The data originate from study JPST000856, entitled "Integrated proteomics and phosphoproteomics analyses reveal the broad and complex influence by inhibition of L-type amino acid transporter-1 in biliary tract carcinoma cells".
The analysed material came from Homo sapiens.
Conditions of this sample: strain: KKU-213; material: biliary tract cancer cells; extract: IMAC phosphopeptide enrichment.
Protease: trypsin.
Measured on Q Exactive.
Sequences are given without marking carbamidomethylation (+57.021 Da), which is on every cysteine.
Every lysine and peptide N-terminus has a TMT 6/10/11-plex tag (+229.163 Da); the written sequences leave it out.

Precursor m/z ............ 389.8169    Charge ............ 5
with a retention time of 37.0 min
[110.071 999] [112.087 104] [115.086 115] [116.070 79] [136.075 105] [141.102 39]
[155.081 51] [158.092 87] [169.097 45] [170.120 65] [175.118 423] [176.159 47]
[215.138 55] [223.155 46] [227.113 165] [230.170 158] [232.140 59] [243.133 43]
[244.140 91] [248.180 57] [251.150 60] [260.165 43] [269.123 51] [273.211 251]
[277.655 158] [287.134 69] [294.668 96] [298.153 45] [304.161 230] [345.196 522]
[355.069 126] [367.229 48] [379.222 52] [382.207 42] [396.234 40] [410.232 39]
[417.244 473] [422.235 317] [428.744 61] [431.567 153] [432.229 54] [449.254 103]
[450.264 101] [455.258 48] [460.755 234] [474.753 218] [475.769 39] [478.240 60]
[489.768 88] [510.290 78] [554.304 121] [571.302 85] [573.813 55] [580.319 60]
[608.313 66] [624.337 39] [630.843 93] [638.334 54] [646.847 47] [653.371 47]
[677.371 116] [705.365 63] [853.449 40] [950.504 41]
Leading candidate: DSRPPGRPAEVHLER
Certainty: 99%
PTMs: only the fixed ones | Formula: C80[13C]4H138N27[15N]O25 | Precursor error: -0.6 ppm | Explained intensity: 61% | Bond coverage: 11 of 14 | Taxon: Homo sapiens | Neutral mass: 1944.048 Da | Specificity: one end was not made by the enzyme | Order not fixed by the main ion series: P5-R7, A9-E10
Fragment matches:
  110.07 immonium H
  112.09 immonium R-NH3
  141.10 internal-PA-CO
  155.08 internal-PG
  158.09 y1-NH3
  169.10 internal-PA
  175.12 y1
  215.14 internal-LE-CO
  223.16 internal-HL-CO
  230.17 whole tag
  243.13 internal-LE
  244.14 internal-SR
  251.15 internal-HL
  277.66 y4 2+
  287.13 y2-NH3
  294.67 b3 2+
  304.16 y2
  345.20 b1
  417.24 y3
  431.57 b10 3+
  432.23 b2
  489.77 b7-NH3 2+
  554.30 y4
  571.30 b3-NH3
  573.81 b9-NH3 2+
  608.31 internal-PGRPAE
  630.84 y11 2+
  638.33 b10-NH3 2+
  646.85 b10 2+
  653.37 y5
  853.45 y7
  950.50 y8